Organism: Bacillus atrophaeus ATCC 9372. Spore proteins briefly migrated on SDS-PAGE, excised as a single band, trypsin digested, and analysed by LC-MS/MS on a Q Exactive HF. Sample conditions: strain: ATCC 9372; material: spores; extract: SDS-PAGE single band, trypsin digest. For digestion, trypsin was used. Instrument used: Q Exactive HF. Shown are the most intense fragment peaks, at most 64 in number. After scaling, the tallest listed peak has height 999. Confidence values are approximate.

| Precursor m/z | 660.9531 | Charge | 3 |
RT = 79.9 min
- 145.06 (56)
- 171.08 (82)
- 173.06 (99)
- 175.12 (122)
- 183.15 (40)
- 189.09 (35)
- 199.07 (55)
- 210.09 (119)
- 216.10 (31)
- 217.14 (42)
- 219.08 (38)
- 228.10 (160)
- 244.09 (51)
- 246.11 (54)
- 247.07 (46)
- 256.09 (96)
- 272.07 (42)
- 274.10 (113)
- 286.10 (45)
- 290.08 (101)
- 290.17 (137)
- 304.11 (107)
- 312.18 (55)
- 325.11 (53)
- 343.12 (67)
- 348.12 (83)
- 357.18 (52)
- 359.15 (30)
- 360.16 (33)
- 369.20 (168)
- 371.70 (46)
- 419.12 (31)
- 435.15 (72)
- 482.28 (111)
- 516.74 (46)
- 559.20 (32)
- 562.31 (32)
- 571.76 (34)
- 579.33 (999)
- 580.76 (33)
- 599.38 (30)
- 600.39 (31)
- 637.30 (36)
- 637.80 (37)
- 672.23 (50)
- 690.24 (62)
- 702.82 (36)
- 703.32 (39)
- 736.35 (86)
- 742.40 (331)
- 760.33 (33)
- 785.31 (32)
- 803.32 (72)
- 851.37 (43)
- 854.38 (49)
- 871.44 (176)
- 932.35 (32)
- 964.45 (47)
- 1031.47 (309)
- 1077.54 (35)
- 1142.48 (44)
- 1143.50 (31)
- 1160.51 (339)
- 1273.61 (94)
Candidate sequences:
1. DGTSTDMIEC[Carbamidomethyl]EYPLGHR [99%]
Elemental formula: C81H125N23O31S2; Theoretical neutral mass: 1979.8353 Da; Precursor error: +1.1 ppm; Share of listed intensity explained: 81%; Cleavages seen: 14 of 16; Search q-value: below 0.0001; Protein match: 2-methylcitrate dehydratase (prpD, A0ABM5LYS3); Residues whose order the peaks leave open: D1-G2, S4-T5
Peak assignments:
y1	175.12
y2	312.18
y3	369.20
y4	482.28
y5	579.33
y5^2+	290.17
y6	742.40
y6^2+	371.70
y7	871.44
y8	1031.47
y9	1160.51
y9^2+	580.76
y10	1273.61
y10^2+	637.30
y11^2+	702.82
y12^2+	760.33
y14^2+	854.38
b2	173.06
b3	274.10
y5-NH3	562.31
y9-H2O^2+	571.76
b3-H2O	256.09
b4-H2O	343.12
b6-H2O	559.20
b7-H2O	690.24
b8-H2O	803.32
b9-H2O	932.35
a2	145.06
a3	246.11
int TS-H2O	171.08
int TS	189.09
int DM-CO	219.08
int DM	247.07
int EC[Carbamidomethyl]-H2O	272.07
int STD-H2O	286.10
int EC[Carbamidomethyl]	290.08
int STD	304.11
int TDM	348.12
int DMI	360.16
int EC[Carbamidomethyl]E	419.12
int STDM	435.15
y10^2+ iso1	637.80
y11^2+ iso1	703.32